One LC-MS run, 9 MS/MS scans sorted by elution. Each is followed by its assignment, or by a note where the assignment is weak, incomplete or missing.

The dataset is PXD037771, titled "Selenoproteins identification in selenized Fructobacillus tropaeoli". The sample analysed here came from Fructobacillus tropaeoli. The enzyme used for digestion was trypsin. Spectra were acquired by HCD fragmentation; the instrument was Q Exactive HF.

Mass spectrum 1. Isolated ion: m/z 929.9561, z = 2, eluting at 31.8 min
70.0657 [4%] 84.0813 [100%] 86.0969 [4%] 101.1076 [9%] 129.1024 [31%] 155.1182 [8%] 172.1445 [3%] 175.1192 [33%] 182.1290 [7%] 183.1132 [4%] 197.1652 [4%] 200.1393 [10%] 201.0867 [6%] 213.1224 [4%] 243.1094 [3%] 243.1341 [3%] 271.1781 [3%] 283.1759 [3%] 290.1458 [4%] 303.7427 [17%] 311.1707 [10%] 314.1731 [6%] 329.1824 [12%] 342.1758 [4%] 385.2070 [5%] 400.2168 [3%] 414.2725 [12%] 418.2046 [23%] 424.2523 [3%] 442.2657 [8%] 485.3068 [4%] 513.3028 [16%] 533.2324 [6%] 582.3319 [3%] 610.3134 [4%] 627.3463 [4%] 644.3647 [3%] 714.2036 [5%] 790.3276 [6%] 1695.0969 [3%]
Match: KAELANQVVDQEDQDR via the M+1 peak 0.99
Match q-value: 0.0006
Fragment matches:
y1	175.1192
y2	290.1458
y3	418.2046
y4	533.2324
y6	790.3276
b2	200.1393
b3	329.1824
b4	442.2657
b5	513.3028
b6	627.3463
b2-H2O	182.1290
b2-NH3	183.1132
b3-H2O	311.1707
b4-H2O	424.2523
b6-NH3	610.3134
a1	101.1076
a2	172.1445
a4	414.2725
a5	485.3068
AE internal	201.0867
NQ internal	243.1094
EL internal	243.1341
AEL internal	314.1731
NQV internal	342.1758
AELA internal	385.2070
imm K-NH3	84.0813
imm L/I	86.0969

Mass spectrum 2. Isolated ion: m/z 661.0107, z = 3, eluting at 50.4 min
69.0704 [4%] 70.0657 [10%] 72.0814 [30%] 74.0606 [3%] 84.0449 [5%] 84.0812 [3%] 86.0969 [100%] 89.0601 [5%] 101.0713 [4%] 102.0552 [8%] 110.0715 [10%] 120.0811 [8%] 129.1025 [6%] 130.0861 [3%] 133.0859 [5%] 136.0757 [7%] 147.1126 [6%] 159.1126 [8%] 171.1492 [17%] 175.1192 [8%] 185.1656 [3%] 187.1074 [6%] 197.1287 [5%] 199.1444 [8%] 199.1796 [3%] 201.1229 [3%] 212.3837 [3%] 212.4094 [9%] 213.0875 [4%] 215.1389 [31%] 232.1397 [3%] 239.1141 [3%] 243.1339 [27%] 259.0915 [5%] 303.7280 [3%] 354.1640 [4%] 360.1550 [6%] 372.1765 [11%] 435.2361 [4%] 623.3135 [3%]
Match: unknown

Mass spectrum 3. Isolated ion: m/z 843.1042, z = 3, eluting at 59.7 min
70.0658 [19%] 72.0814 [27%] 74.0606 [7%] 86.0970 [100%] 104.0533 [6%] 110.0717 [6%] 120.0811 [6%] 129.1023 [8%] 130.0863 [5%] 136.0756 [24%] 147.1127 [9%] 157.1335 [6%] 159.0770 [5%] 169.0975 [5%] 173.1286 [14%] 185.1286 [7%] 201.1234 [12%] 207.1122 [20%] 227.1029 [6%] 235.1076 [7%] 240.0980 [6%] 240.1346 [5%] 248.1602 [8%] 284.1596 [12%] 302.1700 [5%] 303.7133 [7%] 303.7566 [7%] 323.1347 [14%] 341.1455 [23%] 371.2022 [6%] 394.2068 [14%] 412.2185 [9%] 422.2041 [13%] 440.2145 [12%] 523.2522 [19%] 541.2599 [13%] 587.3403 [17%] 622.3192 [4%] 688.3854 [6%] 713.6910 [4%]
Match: AYN[+0.9840]GGSVHGPLTSLLASGGVTPELTK 0.45
Fragment matches:
y1	147.1127
y1²⁺	74.0606
y2	248.1602
y5	587.3403
y6	688.3854
b2	235.1076
y1-H2O	129.1023
y1-NH3	130.0863
a2	207.1122
LA-CO internal	157.1335
AS internal	159.0770
SL-CO internal	173.1286
LA internal	185.1286
SL internal	201.1234
PE internal	227.1029
LTS-H2O internal	284.1596
LTS internal	302.1700
imm P	70.0658
imm V	72.0814
imm L/I	86.0970
imm H	110.0717
imm Y	136.0756

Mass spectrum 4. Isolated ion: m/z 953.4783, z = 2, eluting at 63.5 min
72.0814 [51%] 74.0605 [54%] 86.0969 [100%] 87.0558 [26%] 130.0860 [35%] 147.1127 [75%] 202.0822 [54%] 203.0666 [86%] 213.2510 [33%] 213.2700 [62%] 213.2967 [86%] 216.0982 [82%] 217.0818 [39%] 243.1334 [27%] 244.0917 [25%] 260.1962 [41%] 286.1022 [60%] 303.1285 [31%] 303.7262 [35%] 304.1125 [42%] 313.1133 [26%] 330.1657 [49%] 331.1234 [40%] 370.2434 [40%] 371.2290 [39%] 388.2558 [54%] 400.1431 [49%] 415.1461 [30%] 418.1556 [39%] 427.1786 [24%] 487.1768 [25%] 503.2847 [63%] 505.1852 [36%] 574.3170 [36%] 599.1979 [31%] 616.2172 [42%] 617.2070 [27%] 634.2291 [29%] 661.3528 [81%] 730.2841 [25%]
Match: SDTNSELLAALESADQIK via the M+1 peak 0.99
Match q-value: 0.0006
Fragment matches:
y1	147.1127
y2	260.1962
y3	388.2558
y4	503.2847
y5	574.3170
y6	661.3528
b2	203.0666
b3	304.1125
b4	418.1556
b5	505.1852
b6	634.2291
y1-NH3	130.0860
y3-H2O	370.2434
y3-NH3	371.2290
b3-H2O	286.1022
b4-H2O	400.1431
b5-H2O	487.1768
b6-H2O	616.2172
b6-NH3	617.2070
b7-NH3	730.2841
NS internal	202.0822
TN internal	216.0982
DT internal	217.0818
EL internal	243.1334
DQ internal	244.0917
TNS internal	303.1285
DTN-H2O internal	313.1133
SEL internal	330.1657
DTN internal	331.1234
imm T	74.0605
imm L/I	86.0969
imm N	87.0558

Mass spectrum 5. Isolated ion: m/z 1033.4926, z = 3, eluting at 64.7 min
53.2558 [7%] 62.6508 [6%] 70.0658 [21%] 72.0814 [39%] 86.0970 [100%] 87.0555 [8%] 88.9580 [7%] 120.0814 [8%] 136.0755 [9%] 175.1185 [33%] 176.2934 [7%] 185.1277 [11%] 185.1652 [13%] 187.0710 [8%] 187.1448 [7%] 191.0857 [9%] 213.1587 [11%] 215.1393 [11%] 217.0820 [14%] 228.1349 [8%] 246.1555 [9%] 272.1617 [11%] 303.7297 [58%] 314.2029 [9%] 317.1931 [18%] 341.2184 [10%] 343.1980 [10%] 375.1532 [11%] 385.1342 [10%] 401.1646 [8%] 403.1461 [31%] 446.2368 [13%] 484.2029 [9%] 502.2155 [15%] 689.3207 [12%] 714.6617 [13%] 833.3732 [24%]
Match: TDGEVFGAYSHMGGSISALAVLTGSNEEAAR via the M+1 peak 0.90
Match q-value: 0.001
Fragment matches:
y1	175.1185
y2	246.1555
y3	317.1931
y4	446.2368
y6	689.3207
y8	833.3732
b2	217.0820
b4	403.1461
b5	502.2155
b4-H2O	385.1342
b5-H2O	484.2029
a4	375.1532
AL internal	185.1277
VL-CO internal	185.1652
GE internal	187.0710
LT-CO internal	187.1448
VL internal	213.1587
LT internal	215.1393
ISA internal	272.1617
SALA internal	343.1980
DGEV internal	401.1646
imm V	72.0814
imm L/I	86.0970
imm N	87.0555
imm F	120.0814
imm Y	136.0755

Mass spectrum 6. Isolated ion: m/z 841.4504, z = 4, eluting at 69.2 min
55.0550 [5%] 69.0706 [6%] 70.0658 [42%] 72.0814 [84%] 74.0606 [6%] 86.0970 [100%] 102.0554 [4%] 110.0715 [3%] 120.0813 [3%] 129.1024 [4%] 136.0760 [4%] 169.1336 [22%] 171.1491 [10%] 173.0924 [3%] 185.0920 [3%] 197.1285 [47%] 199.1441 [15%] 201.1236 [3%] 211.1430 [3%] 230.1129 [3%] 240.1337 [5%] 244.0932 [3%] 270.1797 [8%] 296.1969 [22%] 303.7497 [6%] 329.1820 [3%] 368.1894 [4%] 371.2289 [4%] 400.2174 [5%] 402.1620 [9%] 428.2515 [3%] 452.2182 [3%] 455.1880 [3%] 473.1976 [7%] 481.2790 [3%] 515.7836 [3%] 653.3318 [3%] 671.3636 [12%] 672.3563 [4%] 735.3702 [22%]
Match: VVATGAGDPSPFLEELHAAGVTVIPVVPSVSM[+15.9949]AK via the M+1 peak 0.60
Fragment matches:
y1²⁺	74.0606
y4	452.2182
y7	735.3702
y7²⁺	368.1894
y10²⁺	515.7836
b2	199.1441
b3	270.1797
b4	371.2289
b5	428.2515
y1-H2O	129.1024
y2-NH3	201.1236
b6-H2O	481.2790
b8-H2O	653.3318
a2	171.1491
PV-CO internal	169.1336
AT internal	173.0924
PS internal	185.0920
PV internal	197.1285
IP internal	211.1430
ATG internal	230.1129
AGD internal	244.0932
PVV internal	296.1969
VATG internal	329.1820
imm P	70.0658
imm V	72.0814
imm L/I	86.0970
imm E	102.0554
imm H	110.0715
imm F	120.0813

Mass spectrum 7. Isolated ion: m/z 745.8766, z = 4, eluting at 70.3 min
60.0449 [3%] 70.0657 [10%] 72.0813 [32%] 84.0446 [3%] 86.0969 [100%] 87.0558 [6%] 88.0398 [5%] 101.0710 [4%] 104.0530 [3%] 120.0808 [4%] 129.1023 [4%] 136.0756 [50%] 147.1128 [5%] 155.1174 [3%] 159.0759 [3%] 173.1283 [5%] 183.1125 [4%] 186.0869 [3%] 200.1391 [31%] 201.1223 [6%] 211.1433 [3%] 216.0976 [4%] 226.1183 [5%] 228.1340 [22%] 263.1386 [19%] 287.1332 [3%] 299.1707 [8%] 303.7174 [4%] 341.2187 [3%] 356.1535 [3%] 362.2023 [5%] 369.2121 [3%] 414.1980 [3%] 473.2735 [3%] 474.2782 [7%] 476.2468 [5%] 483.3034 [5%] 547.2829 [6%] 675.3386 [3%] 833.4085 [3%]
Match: NLADMQNALYSGASAINLVSLSAQANSQK via the M+1 peak 0.85
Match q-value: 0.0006
Fragment matches:
y1	147.1128
y3	362.2023
y4	476.2468
y5	547.2829
y6	675.3386
y8	833.4085
b2	228.1340
b3	299.1707
b4	414.1980
y1-H2O	129.1023
a1	87.0558
a2	200.1391
AS internal	159.0759
SL-CO internal	173.1283
SL-H2O internal	183.1125
NA internal	186.0869
SL internal	201.1223
SQ internal	216.0976
SAQ internal	287.1332
INL internal	341.2187
imm S	60.0449
imm V	72.0813
imm Q-NH3	84.0446
imm L/I	86.0969
imm D	88.0398
imm Q	101.0710
imm M	104.0530
imm Y	136.0756

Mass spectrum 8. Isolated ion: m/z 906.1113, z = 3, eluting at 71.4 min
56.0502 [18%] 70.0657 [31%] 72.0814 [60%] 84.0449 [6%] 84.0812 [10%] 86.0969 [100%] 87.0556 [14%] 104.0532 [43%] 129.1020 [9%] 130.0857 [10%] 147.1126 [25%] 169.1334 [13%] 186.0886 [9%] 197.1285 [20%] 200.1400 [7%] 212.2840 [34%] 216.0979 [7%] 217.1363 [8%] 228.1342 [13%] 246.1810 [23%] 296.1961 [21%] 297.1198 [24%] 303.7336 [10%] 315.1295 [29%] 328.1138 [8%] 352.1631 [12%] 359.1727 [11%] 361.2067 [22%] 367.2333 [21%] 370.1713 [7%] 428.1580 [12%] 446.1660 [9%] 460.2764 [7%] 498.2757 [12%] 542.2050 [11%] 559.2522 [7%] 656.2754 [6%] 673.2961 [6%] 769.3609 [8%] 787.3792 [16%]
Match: EANMLNIPVVAM[+15.9949]IDTNADPDDVDVK via the M+1 peak 0.85
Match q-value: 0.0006
Fragment matches:
y1	147.1126
y2	246.1810
y3	361.2067
y4	460.2764
y7	787.3792
b3	315.1295
b4	446.1660
b5	559.2522
b6	673.2961
y1-H2O	129.1020
y1-NH3	130.0857
b3-H2O	297.1198
b4-H2O	428.1580
b6-NH3	656.2754
b7-NH3	769.3609
PV-CO internal	169.1334
AN internal	186.0886
PV internal	197.1285
LN-CO internal	200.1400
TN internal	216.0979
LN internal	228.1342
PVV internal	296.1961
DPD internal	328.1138
NML internal	359.1727
PVVA internal	367.2333
PDDVD internal	542.2050
imm P	70.0657
imm V	72.0814
imm E-H2O	84.0449
imm K-NH3	84.0812
imm L/I	86.0969
imm N	87.0556
imm M	104.0532

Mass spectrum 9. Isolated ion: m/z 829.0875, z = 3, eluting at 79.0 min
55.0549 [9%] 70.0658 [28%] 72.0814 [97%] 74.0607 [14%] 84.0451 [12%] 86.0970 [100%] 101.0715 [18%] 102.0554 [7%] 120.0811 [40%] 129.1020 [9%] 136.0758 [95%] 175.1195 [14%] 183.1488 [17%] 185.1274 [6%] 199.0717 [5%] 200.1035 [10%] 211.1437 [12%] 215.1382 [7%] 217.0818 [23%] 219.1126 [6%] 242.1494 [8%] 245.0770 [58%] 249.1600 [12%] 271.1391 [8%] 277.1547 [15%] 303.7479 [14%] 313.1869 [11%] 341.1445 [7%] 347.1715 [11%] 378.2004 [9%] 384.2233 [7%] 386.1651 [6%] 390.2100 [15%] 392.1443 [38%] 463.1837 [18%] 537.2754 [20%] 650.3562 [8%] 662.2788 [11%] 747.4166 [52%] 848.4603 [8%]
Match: DEFAQALQAADTVYLTPIFGSAR via the M+1 peak 0.90
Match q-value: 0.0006
Fragment matches:
y1	175.1195
y4	390.2100
y5	537.2754
y6	650.3562
y7	747.4166
y8	848.4603
b2	245.0770
b3	392.1443
b4	463.1837
b6	662.2788
a2	217.0818
PI-CO internal	183.1488
AL internal	185.1274
AQ internal	200.1035
PI internal	211.1437
LT internal	215.1382
FA internal	219.1126
LQ internal	242.1494
YL-CO internal	249.1600
AQA internal	271.1391
YL internal	277.1547
QAL internal	313.1869
FAQ internal	347.1715
YLT internal	378.2004
AQAL internal	384.2233
QAAD internal	386.1651
imm P	70.0658
imm V	72.0814
imm T	74.0607
imm E-H2O	84.0451
imm L/I	86.0970
imm Q	101.0715
imm E	102.0554
imm F	120.0811
imm Y	136.0758